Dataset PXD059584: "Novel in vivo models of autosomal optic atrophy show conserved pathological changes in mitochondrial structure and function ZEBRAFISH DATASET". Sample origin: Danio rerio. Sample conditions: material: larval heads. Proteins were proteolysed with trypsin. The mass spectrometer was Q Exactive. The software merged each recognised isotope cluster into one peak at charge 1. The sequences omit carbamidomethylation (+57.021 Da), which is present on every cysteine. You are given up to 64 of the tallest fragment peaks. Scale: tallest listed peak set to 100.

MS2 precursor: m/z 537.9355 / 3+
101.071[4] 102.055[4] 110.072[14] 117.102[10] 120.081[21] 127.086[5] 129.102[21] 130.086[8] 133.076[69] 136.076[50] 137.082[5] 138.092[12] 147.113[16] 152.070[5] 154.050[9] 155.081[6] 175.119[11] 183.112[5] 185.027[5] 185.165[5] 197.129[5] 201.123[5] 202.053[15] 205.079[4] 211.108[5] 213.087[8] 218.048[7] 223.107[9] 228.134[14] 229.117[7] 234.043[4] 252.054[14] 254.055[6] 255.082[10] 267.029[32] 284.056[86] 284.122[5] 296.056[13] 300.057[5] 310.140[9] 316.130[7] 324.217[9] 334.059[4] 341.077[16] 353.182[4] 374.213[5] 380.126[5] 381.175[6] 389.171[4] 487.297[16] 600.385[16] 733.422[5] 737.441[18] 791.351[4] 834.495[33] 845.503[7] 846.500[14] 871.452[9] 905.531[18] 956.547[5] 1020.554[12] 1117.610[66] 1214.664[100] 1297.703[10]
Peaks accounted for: 175.119: y1 +R, 374.213: y3 +QA, 487.297: y4 +L, 600.385: y5 +L, 737.441: y6 +H, 834.495: y7 +P, 905.531: y8 +A, 1020.554: y9 +D, 1117.610: y10 +P, 1214.664: y11 +P, 1297.703: y12-CH4SO, 380.126: b3-H2O, 223.107: a2, 284.122: internal PDA, 310.140: internal PPD, 381.175: internal PPDA, 101.071: immonium Q, 110.072: immonium H, 136.076: immonium Y
Possible identities: {"YSM(+15.99)PPDAPHLLQAR": "99%"}
PTMs: oxidation on M3
Elemental formula: C71H110N20O21S
Precursor error: -1.8 ppm
Explained intensity: 43%
Cleavages seen: 10 of 13
Source protein: Nebulin isoform X1 (neb, A0AC58GGB3)
Protein positions: 756-769
Stretches of unproven order: Y1-M3, Q12-A13